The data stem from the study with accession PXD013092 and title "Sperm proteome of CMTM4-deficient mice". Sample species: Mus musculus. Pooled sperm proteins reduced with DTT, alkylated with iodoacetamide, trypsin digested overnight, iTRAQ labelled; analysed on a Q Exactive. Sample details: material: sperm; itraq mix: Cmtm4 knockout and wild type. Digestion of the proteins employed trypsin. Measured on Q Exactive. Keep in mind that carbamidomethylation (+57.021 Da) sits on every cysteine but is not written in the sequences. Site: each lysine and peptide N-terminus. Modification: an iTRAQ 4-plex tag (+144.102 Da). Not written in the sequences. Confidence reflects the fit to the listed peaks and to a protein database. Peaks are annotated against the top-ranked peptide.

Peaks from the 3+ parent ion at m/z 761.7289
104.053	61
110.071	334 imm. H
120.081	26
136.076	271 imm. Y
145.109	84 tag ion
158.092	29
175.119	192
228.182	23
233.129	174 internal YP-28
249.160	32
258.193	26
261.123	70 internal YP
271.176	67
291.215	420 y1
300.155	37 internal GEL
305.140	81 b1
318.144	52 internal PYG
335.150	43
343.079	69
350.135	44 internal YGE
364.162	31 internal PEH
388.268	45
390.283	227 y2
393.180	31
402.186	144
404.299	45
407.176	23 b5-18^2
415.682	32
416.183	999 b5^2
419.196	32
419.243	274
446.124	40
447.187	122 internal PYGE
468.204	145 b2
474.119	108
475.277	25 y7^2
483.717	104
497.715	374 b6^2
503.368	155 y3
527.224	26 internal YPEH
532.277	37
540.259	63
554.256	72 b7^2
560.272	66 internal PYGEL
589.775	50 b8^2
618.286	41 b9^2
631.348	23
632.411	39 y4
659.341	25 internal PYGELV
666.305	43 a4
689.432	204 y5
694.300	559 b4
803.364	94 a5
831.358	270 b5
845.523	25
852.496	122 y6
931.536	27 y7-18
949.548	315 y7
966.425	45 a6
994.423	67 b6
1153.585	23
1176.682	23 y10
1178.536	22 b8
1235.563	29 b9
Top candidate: CYPEHYIAGVPYGELVK 99%
Elemental formula: C101[13C]6H159N23[15N]2O28S
Theoretical neutral mass: 2282.1649 Da
Error: -0.0 ppm
Protein match: Inactive ribonuclease-like protein 9 (Rnase9, P60154)
Protein positions: 93-109
Observed mass: 2282.165 Da
Stretches of unproven order: P3-E4